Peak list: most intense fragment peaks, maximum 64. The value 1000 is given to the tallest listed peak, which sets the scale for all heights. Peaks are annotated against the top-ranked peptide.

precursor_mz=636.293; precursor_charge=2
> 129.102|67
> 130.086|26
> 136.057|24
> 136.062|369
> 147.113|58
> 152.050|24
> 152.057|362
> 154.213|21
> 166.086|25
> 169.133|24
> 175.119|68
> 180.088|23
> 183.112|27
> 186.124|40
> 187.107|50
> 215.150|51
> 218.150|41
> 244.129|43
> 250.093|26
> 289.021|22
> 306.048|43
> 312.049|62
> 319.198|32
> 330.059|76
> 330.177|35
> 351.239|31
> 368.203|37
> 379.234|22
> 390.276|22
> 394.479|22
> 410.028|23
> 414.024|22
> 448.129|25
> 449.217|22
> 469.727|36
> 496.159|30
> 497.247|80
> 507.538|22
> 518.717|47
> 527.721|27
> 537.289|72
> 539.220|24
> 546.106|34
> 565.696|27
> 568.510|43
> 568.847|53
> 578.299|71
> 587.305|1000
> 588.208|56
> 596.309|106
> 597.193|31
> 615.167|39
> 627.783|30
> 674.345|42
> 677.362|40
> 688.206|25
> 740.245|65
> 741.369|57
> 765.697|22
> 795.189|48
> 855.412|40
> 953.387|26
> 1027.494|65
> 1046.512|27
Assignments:
- 147.113: y_1 +K
- 218.150: y_2 +A
- 319.198: y_3 +T
- 677.362: y_6 +PFN
- 953.387: b_8
- 527.721: b_9++ +T
- 129.102: y_1-H2O
- 130.086: y_1-NH3
- 330.177: y_6-H2O++
- 368.203: b_4-H3PO4
- 497.247: b_5-H3PO4
- 741.369: b_7-H3PO4
- 855.412: b_8-H3PO4
- 518.717: b_9-H2O++
- 1027.494: b_10-H3PO4
- 587.305: parent-H3PO4++
- 627.783: parent-NH3++
Best match: RAAS[Phospho]EPFNTAK
Match confidence: 0.99
PTMs: phosphorylation on S4 | Monoisotopic mass: 1270.5707 Da | Matched intensity: 41% | Bond coverage: 4 of 10 | Observed mass: 1270.571 Da | Stretches of unproven order: R1-E5, P6-N8

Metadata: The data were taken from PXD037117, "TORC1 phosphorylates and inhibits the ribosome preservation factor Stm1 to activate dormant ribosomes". Species in the dataset: Saccharomyces cerevisiae and Homo sapiens. Experimental condition: extract: phosphopeptides (Fe(III)-IMAC enrichment). Tandem mass spectra were obtained on Orbitrap Fusion Lumos.